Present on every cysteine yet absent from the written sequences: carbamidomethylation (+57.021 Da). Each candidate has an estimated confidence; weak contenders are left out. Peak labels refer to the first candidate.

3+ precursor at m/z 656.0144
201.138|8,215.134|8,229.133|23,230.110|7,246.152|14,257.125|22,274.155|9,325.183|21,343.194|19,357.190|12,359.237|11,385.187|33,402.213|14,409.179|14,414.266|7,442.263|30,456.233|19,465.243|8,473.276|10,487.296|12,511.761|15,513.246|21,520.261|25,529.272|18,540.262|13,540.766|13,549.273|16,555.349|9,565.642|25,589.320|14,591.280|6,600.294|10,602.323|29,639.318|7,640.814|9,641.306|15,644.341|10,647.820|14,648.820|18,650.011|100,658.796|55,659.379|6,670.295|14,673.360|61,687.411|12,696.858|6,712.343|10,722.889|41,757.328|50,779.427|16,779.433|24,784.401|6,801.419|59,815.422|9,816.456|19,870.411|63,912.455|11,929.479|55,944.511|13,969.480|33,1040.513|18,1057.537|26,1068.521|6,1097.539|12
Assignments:
| m/z | ion |
|---|---|
| 473.28 | y4 |
| 687.41 | y6 +LT |
| 816.46 | y7 +E |
| 944.51 | y8 +Q |
| 722.89 | y13 2+ |
| 779.43 | y14 2+ +L |
| 565.64 | y15 3+ +H |
| 589.32 | y16 3+ +A |
| 409.18 | b4 |
| 511.76 | b10 2+ |
| 696.86 | b13 2+ +QEL |
| 650.01 | prec-H2O 3+ |
Hits:
1) EAAHLGTDKVQELTGQLR, 90%
PTMs: none
Chemical formula: C83H140N26O29
Error: -3.3 ppm
Intensity explained: 22%
Bond coverage: 9 of 17
Organism: Pseudomonas phage
Order not shown by the fragments: E1-A2, G6-V10, G15-R18

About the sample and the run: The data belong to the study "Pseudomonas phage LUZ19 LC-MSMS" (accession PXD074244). Organism of origin: Pseudomonas phage LUZ19. Protein cleavage by trypsin. Acquisition was done on impact II.